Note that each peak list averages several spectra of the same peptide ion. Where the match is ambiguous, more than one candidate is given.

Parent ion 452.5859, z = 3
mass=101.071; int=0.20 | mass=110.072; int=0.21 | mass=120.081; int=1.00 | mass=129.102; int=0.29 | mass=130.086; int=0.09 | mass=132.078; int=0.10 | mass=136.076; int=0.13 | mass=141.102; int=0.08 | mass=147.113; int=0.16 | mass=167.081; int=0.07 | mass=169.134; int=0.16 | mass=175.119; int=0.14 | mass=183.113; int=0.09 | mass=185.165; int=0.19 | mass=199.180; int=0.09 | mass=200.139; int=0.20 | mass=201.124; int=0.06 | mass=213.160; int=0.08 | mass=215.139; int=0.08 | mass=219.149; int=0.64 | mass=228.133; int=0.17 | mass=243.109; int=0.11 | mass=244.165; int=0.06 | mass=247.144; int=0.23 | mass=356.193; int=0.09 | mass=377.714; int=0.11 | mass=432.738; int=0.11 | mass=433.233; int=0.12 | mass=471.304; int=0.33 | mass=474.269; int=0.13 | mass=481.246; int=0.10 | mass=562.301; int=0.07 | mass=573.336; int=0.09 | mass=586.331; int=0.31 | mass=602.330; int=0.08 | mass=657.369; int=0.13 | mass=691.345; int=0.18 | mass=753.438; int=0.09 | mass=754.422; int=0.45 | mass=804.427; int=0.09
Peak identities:
mz,ion
101.071,imm. Q
120.081,imm. F
129.102,y_1-H2O
130.086,y_1-NH3
147.113,y_1
185.165,internal VL-CO
200.139,internal LN-CO
213.160,internal VL
219.149,a_2
228.133,internal LN
243.109,internal NQ
244.165,y_2
247.144,b_2
356.193,internal LNQ
377.714,y_7 2+
433.233,y_8-NH3 2+
471.304,y_4
474.269,b_4
586.331,y_5
602.330,b_5
657.369,y_6
754.422,y_7
Top candidate: FVLNQPAN(deam)ARPK [almost certain]
Formula: C61H98N18O17; Explained intensity: 73%; Cleavages seen: 8 of 11; Protein match: PTS system trehalose-specific EIIBC component (treB, P36672); Location: 35-46; Order taken from the database: F1-V2, L3-N4, A9-R10

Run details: Taxonomy: Escherichia coli. Fragment ions were generated by HCD.